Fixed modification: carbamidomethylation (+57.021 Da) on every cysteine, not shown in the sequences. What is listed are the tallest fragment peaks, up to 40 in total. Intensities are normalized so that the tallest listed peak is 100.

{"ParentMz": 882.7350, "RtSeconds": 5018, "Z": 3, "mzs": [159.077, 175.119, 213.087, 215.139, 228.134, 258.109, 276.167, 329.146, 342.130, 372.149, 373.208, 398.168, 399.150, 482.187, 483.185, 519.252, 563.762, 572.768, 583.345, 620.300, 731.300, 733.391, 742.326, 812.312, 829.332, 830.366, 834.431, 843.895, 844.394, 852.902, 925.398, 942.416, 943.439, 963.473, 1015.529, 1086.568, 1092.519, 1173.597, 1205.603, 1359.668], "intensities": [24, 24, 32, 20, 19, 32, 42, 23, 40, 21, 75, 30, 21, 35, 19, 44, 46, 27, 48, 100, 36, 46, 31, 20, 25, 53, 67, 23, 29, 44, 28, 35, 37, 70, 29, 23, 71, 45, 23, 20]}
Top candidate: AEQENQELPDEGTLEETLTNETR, good, 90%
Modifications: none
Chemical formula: C107H172N30O48
Theoretical neutral mass: 2645.1940 Da
Error: -4.1 ppm
Fragment assignments: int GT = 159.08; y1 = 175.12; int PD = 213.09; int TL = 215.14; int EQ = 258.11; y2 = 276.17; b3 = 329.15; int PDE = 342.13; int QEN = 372.15; int PDEG = 399.15; y4 = 519.25; y5 = 620.30; y6 = 733.39; b7-NH3 = 812.31; b7 = 829.33; y7 = 834.43; y15-H2O^2+ = 843.90; y15-NH3^2+ = 844.39; y15^2+ = 852.90; b8-NH3 = 925.40; b8 = 942.42; y8 = 963.47; y9 = 1092.52; y10 = 1205.60

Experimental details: Species listed for the study: Homo sapiens and Mus musculus. Conditions of this sample: material: pancreatic islets. For digestion, trypsin was used. Fragment spectra were generated by HCD and measured on Q Exactive.